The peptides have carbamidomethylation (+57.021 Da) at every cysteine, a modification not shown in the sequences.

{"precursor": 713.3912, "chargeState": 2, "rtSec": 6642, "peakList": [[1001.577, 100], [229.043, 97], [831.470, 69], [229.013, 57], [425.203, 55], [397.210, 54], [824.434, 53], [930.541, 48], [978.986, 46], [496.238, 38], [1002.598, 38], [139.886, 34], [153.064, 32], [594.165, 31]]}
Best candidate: (pyro)-QVDVAVEMIAVLR (prob. 0.90)
Modified residues: cyclisation to pyroglutamate on the N-terminus; Elemental formula: C63H108N16O19S; Monoisotopic mass: 1424.7697 Da; Mass error: -1.3 ppm; Explained intensity: 48%; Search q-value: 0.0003; Protein match: Protein ZNF365 (ZNF365, Q70YC5); Position in protein: 221-233; Taxon: Homo sapiens; Precursor neutral mass: 1424.768 Da; Residues the ladder does not order: Q1-V4, E7-R13
Matched peaks: a4 at 397.21; b4 at 425.20; b5 at 496.24; y7 at 831.47; y8 at 930.54; y9 at 1001.58

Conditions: The sample analysed here came from Homo sapiens. The digest was prepared with trypsin. Mass spectrometer Orbitrap Eclipse, fragmentation HCD.